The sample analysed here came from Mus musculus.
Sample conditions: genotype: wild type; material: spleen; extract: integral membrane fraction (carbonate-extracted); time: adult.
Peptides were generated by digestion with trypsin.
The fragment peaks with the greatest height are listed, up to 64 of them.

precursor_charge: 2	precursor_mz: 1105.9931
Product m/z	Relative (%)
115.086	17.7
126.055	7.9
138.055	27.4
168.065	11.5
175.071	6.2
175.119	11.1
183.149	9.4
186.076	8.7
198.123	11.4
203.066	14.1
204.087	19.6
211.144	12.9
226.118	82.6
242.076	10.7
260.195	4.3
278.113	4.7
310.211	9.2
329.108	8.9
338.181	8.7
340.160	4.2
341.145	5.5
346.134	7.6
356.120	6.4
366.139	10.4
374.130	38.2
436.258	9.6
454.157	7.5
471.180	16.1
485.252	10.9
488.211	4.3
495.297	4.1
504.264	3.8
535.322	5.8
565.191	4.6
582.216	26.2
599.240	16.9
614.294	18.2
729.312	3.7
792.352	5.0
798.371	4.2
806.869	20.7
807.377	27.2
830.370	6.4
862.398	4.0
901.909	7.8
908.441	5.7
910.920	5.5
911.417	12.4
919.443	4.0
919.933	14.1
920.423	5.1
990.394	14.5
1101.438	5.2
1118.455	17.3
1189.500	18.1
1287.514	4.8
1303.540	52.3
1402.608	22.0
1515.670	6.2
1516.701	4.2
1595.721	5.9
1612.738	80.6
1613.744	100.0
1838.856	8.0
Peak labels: 1613.744 y13 iso1 | 226.118 internal PQ | 1612.738 y13 | 1303.540 y10 | 374.130 b4 | 807.377 y13^2 iso1 | 582.216 b6-NH3 | 1402.608 y11 | 806.869 y13^2 | 614.294 y4 | 1189.500 y9 | 1118.455 y8 | 599.240 b6 | 471.180 b5 | 990.394 y7 | 203.066 b2 | 211.144 internal PL | 198.123 internal PQ-CO | 175.119 y1 | 485.252 y3 | 242.076 b3-H2O | 436.258 internal PQPL | 183.149 internal PL-CO | 310.211 internal PLV | 338.181 y2 | 346.134 a4 | 454.157 b5-NH3 | 830.370 y6 | 356.120 b4-H2O | 1515.670 y12 | 175.071 a2 | 1595.721 y13-NH3 | 535.322 internal PQPLV | 908.441 b9 | 910.920 y15-NH3^2 | 1101.438 y8-NH3 | 792.352 b8-NH3 | 340.160 internal NPQ | 798.371 y13-NH3^2 | 919.443 y15^2 | 862.398 y14-NH3^2 | 729.312 y5
Call: DSGNPQPLVNAQC[+57.0215]TDEFYR, almost certain, 99%
Modified residues: carbamidomethylation on C13; Molecular formula: C93H139N27O34S; Calculated monoisotopic mass: 2209.9698 Da; Intensity explained: 79%; Cleavages seen: 16 of 18; From protein: Transient receptor potential cation channel subfamily V member 2 (Trpv2, Q9WTR1); Protein's organism: Mus musculus; Order taken from the database: D1-S2, G3-N4